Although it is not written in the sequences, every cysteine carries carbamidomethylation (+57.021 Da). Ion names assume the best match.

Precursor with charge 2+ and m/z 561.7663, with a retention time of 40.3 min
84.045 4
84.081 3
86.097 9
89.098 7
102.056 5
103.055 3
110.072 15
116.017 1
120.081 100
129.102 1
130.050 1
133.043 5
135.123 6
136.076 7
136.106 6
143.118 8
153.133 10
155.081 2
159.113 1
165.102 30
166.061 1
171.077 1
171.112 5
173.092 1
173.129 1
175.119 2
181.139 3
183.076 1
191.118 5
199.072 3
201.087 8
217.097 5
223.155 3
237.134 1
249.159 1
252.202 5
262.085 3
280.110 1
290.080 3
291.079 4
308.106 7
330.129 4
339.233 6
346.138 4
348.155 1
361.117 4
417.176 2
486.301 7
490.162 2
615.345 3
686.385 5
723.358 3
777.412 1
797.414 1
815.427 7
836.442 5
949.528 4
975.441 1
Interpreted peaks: imm(E-H2O) (84.045), imm(E) (102.056), imm(F) (120.081), imm(C(cam)) (133.043), y1-H2O (135.123), y1-NH3 (136.106), y1 (153.133), int. EA-CO (173.092), int. EA-H2O (183.076), int. EA (201.087), y2 (252.202), int. CE-CO (262.085), a2 (280.110), int. CE (290.080), b2 (308.106), int. EAE (330.129), y3 (339.233), int. AEF (348.155), int. CEA (361.117), y4 (486.301), int. CEAE (490.162), y5 (615.345), y6 (686.385), y7-H2O (797.414), y7 (815.427)
Interpretation: FCEAEFSVK[Label:13C(6)]
How sure: 99%
Competing matches: none found
Mods: a heavy SILAC label on K9
Molecular formula: C44[13C]6H73N11O16S
Calculated monoisotopic mass: 1121.5159 Da
Error: +1.9 ppm
Matched intensity: 59%
Bond coverage: 7 of 8
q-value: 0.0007
From protein: Extracellular matrix protein 1 (ECM1, Q16610)
Location: 244-252
Protein's organism: Homo sapiens
Observed mass: 1121.518 Da
Order taken from the database: F1-C2

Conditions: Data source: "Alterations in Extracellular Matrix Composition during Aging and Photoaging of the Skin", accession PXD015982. The sample was obtained from Homo sapiens. Sample details: material: skin, inner arm (sun-protected); extract: cellular fraction (NaCl/CHAPS). Peptides were generated by digestion with trypsin. Acquired on LTQ Orbitrap Velos.